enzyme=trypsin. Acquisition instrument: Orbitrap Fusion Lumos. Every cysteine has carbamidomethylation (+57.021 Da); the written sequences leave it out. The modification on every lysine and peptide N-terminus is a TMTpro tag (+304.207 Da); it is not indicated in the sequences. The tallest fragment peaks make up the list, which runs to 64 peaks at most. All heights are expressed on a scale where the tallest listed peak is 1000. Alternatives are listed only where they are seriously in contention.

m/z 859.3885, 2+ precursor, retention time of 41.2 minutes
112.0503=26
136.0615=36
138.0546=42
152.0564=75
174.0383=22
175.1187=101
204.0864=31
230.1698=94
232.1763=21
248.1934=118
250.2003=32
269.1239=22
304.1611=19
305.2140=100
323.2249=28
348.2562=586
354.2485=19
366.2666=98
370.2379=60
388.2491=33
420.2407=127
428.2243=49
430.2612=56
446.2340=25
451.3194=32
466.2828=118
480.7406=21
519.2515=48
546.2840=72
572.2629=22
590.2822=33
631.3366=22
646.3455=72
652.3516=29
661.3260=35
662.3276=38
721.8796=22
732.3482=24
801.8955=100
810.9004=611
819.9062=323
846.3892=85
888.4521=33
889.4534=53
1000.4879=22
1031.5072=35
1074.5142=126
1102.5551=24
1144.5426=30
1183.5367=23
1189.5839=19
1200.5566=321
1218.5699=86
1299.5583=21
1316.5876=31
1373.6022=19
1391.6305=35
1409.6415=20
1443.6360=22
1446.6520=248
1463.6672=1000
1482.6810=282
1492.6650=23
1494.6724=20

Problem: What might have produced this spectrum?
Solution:
#1 DGS(ph)GENLAASQER - 0.99

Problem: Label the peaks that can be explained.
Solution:
m/z 1200.5566: y12-H3PO4
m/z 420.2407: b1
m/z 1074.5142: y10
m/z 175.1187: y1
m/z 305.2140: tag ion
m/z 846.3892: b6-H3PO4
m/z 546.2840: b3-H3PO4
m/z 519.2515: y4
m/z 661.3260: y6
m/z 590.2822: y5
m/z 888.4521: y8
m/z 732.3482: b5-H3PO4
m/z 304.1611: y2

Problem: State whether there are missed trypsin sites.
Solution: Zero.

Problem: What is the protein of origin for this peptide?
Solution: MKIAA4127 protein (Bltp3a, Q570Z6), residues 1008 to 1020.